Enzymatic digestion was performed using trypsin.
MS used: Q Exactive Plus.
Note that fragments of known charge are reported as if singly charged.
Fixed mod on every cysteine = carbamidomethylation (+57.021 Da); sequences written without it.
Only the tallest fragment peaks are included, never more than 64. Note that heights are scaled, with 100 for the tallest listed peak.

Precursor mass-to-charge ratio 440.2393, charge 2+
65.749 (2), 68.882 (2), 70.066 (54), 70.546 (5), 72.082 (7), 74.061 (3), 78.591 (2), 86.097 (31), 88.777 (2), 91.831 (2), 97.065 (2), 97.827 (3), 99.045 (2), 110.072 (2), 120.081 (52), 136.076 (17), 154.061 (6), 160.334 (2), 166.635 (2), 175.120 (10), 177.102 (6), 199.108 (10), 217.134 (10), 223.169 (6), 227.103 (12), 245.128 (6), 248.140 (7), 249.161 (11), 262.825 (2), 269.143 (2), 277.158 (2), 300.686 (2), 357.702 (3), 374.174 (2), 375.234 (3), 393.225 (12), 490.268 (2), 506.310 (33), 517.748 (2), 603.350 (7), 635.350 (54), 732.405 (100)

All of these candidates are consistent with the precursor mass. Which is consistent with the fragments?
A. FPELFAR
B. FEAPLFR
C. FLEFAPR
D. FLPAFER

Chosen: A (FPELFAR). For the b and y ions, the match counts are 7 for A, 3 for B, 3 for C and 2 for D.

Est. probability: 98%
Peak identities: 70.066 immonium P, 86.097 immonium L/I, 120.081 immonium F, 175.120 y1, 199.108 int PE-CO, 217.134 a2, 227.103 int PE, 245.128 b2, 357.702 y6-H2O 2+, 374.174 b3, 393.225 y3, 506.310 y4, 635.350 y5, 732.405 y6